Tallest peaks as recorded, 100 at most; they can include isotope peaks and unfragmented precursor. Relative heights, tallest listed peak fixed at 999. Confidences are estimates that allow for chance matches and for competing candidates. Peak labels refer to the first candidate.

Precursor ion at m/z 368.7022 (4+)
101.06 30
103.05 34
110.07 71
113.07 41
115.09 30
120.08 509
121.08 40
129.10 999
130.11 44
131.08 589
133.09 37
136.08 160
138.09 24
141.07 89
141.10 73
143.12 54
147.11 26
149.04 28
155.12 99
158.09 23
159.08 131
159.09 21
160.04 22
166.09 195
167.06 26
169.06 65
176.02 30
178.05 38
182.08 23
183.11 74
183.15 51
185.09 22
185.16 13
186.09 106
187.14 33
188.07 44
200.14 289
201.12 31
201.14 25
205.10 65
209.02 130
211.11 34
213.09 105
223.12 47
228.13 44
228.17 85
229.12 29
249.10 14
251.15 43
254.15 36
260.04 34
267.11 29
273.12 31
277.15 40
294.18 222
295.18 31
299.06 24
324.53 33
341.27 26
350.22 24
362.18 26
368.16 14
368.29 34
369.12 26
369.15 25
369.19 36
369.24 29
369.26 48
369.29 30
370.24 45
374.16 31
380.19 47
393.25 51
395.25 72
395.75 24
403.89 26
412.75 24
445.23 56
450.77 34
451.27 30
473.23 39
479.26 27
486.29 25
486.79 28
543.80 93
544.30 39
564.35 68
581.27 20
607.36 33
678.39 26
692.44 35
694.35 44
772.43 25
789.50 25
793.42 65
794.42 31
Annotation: 166.09 [y1 +F], 294.18 [y2 +K], 393.25 [y3 +V], 772.43 [y6 +EHL], 450.77 [y7^2 +K], 486.29 [y8^2 +A], 324.53 [y8^3], 543.80 [y9^2 +D], 159.08 [b2 +SA], 273.12 [b3 +N], 277.15 [y2-NH3], 141.07 [b2-H2O], 131.08 [a2], 350.22 [int(HLV)], 362.18 [int(EHL-H2O)], 380.19 [int(EHL)], 479.26 [int(EHLV)], 110.07 [Imm-H], 120.08 [Imm-F], 121.08 [Imm-F isotope], 295.18 [y2 isotope], 451.27 [y7^2 isotope], 486.79 [y8^2 isotope], 544.30 [y9^2 isotope]
First choice: SANIDAKEHLVKF
Certainty: 99%
Runners-up: none in contention
Mods: none
Molecular formula: C66H106N18O20
Theoretical neutral mass: 1470.7831 Da
Mass error: -2.3 ppm
Intensity explained: 36%
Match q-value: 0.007
Residues whose order the peaks leave open: S1-A2, E8-L10

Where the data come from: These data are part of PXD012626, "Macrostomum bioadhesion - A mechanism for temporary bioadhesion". The biological material was derived from Macrostomum lignano. The protein sample was treated with chymotrypsin for digestion. Spectra were acquired by HCD fragmentation; the instrument was Q Exactive.